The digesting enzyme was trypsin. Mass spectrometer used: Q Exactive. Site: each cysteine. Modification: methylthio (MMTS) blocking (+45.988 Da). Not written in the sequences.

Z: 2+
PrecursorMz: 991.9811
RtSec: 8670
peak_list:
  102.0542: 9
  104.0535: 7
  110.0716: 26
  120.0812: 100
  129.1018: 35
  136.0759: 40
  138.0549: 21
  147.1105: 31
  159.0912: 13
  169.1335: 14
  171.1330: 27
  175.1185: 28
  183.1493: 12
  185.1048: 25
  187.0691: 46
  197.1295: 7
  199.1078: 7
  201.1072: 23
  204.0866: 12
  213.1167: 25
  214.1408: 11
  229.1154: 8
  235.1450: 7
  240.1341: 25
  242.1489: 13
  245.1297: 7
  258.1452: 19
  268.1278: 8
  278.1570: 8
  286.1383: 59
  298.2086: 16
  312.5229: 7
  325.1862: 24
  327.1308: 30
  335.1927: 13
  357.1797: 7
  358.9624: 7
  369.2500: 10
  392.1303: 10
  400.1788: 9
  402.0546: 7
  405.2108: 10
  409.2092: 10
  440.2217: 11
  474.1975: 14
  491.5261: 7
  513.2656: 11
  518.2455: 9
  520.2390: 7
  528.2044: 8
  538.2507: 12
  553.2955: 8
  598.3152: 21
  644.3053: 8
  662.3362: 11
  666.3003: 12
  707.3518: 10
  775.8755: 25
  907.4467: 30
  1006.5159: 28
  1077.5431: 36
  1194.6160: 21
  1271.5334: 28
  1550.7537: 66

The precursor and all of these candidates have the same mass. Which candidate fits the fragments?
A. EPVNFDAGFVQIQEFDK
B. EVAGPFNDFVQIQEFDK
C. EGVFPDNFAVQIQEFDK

Select C (EGVFPDNFAVQIQEFDK). b and y ions that find a matching peak: 7 for A, 8 for B and 11 for C.

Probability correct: 99%
Ion assignments:
y_1 147.1105
y_3 409.2092
y_4 538.2507
y_5 666.3003
y_7 907.4467
y_8 1006.5159
y_9 1077.5431
y_13 1550.7537
y_13(2+) 775.8755
b_2 187.0691
b_3 286.1383
y_1-H2O 129.1018
y_4-H2O 520.2390
b_3-H2O 268.1278
a_1 102.0542
a_3 258.1452
int(QI) 242.1489
int(FP) 245.1297
int(PDN) 327.1308
int(FPDN) 474.1975
int(PDNFAV) 644.3053
imm. F 120.0812